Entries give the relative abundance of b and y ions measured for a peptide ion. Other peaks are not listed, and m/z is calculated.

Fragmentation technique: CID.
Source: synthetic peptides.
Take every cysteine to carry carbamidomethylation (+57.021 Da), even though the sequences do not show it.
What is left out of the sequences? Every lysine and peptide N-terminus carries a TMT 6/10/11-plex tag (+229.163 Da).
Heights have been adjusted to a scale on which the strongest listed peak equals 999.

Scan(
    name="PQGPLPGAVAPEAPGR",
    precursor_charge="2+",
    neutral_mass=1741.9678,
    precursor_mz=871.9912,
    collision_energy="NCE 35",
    peaks=[(329.193,100,"y3"),(400.230,500,"y4"),(455.282,340,"b2"),(511.275,30,"y11++"),(512.303,260,"b3"),(529.273,10,"y5"),(609.356,140,"b4"),(626.326,350,"y6"),(697.363,200,"y7"),(722.440,699,"b5"),(796.431,100,"y8"),(819.493,40,"b6"),(876.514,60,"b7"),(924.490,70,"y10"),(947.551,250,"b8"),(1021.543,999,"y11"),(1046.620,390,"b9"),(1117.657,609,"b10"),(1134.627,40,"y12"),(1214.709,20,"b11"),(1231.679,420,"y13"),(1288.701,460,"y14"),(1343.752,430,"b12"),(1414.789,200,"b13"),(1416.759,50,"y15"),(1568.863,80,"b15")]
)

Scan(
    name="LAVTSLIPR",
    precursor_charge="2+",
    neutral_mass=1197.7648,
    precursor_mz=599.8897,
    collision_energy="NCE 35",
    peaks=[(175.119,50,"y1"),(272.172,250,"y2"),(343.254,500,"b1"),(385.256,60,"y3"),(414.291,450,"b2"),(498.340,80,"y4"),(513.360,360,"b3"),(585.372,250,"y5"),(614.407,110,"b4"),(686.420,460,"y6"),(701.440,280,"b5"),(785.488,410,"y7"),(814.524,619,"b6"),(856.525,999,"y8"),(927.608,829,"b7"),(1024.660,50,"b8")]
)

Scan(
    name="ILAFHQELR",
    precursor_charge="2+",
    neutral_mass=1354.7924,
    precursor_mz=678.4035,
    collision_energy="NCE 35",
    peaks=[(288.203,619,"y2"),(343.254,689,"b1"),(406.255,50,"b5++"),(415.219,60,"y6++"),(417.246,40,"y3"),(456.338,539,"b2"),(470.284,280,"b6++"),(507.280,50,"y8++"),(527.375,639,"b3"),(534.806,759,"b7++"),(545.304,160,"y4"),(591.348,380,"b8++"),(682.363,20,"y5"),(811.503,280,"b5"),(829.432,460,"y6"),(900.469,629,"y7"),(939.561,310,"b6"),(1013.553,999,"y8"),(1068.604,769,"b7"),(1181.688,230,"b8")]
)

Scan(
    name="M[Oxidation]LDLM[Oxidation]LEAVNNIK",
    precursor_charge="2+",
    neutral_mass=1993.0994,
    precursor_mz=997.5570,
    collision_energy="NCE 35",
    peaks=[(376.276,599,"y1"),(377.206,200,"b1"),(489.360,200,"y2"),(490.290,100,"b2"),(603.403,200,"y3"),(605.317,899,"b3"),(718.401,699,"b4"),(978.520,100,"b6"),(1016.594,400,"y7"),(1107.563,300,"b7"),(1129.678,400,"y8"),(1178.600,200,"b8"),(1276.713,200,"y9"),(1277.668,400,"b9"),(1389.797,999,"y10"),(1391.711,100,"b10"),(1504.824,200,"y11"),(1505.754,200,"b11"),(1617.908,200,"y12"),(1618.838,400,"b12")]
)